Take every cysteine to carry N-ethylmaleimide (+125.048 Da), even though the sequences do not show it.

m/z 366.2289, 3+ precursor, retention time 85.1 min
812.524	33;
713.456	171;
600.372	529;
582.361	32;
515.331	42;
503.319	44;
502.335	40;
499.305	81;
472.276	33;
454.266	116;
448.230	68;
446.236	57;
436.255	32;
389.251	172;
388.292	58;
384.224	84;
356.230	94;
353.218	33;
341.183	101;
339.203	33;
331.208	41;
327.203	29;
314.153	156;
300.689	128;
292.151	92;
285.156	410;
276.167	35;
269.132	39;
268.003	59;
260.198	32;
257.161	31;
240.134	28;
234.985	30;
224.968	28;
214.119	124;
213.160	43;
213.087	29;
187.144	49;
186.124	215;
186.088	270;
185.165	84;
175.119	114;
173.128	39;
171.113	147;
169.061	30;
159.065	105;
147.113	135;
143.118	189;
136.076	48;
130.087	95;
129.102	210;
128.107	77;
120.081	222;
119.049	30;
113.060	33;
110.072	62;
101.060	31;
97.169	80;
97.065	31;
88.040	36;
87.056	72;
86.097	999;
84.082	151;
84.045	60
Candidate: VANVLPDKLK - 99%
Chemical formula: C50H89N13O14 | Error: -0.3 ppm | Cleavages seen: 9 of 9 | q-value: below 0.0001 | Species: Drosophila melanogaster | Precursor neutral mass: 1095.665 Da
Fragment ions: immonium K-NH3 = 84.082, immonium L/I = 86.097, immonium N = 87.056, immonium D = 88.040, y1-H2O = 129.102, y1-NH3 = 130.087, a2 = 143.118, y1 = 147.113, b2 = 171.113, int. VL-CO = 185.165, int. AN = 186.088, int. NV-CO = 186.124, int. PD = 213.087, int. VL = 213.160, int. NV = 214.119, a3 = 257.161, y2 = 260.198, b3 = 285.156, y5^2 = 300.689, int. NVL = 327.203, int. PDK = 341.183, a4 = 356.230, b4 = 384.224, y3 = 388.292, int. LPDK = 454.266, y9^2 = 499.305, y4 = 503.319, y5-H2O = 582.361, y5 = 600.372, y6 = 713.456, y7 = 812.524

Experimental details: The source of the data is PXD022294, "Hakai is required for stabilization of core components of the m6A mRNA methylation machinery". Biological source: Drosophila melanogaster. Conditions of this sample: strain: S2R+; material: cells; genotype: control knockdown (lacZ dsRNA). The protease used was trypsin. These are HCD spectra acquired on Q Exactive Plus.